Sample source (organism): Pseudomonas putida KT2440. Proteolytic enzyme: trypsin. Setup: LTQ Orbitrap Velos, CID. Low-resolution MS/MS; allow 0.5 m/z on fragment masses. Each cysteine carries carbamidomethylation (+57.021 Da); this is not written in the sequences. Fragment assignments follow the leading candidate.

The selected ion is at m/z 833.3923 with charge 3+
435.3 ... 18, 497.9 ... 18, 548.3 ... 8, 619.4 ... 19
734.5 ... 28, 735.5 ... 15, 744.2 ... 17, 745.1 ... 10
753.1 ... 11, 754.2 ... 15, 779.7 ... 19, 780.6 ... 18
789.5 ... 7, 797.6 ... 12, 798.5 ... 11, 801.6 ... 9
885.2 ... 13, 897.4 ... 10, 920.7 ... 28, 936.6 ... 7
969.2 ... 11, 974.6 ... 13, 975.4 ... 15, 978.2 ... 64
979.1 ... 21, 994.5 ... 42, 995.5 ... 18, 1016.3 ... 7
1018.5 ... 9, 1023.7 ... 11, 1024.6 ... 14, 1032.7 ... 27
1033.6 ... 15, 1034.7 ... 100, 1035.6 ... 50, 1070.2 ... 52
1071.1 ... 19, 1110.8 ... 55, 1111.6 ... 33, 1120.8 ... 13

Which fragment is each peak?
| m/z | ion |
|---|---|
| 435.3 | y(3) |
| 497.9 | y(8)(2+) |
| 548.3 | y(4) |
| 619.4 | y(5) |
| 734.5 | y(6) |
| 735.5 | y(6)+i |
| 753.1 | b(14)(2+) |
| 754.2 | y(12)(2+) |
| 801.6 | b(15)(2+) |
| 885.2 | y(14)(2+) |
| 897.4 | y(7) |
| 920.7 | y(15)(2+) |
| 974.6 | b(10)-18 |
| 978.2 | y(16)(2+) |
| 994.5 | y(8) |
| 995.5 | y(8)+i |
| 1023.7 | b(19)-18(2+) |
| 1032.7 | b(19)(2+) |
| 1034.7 | y(17)(2+) |
| 1070.2 | y(18)(2+) |
| 1110.8 | b(20)(2+) |
| 1120.8 | y(19)(2+) |

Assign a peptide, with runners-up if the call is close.
GSNTALDAVYHFNNPYDAIRPY (0.99)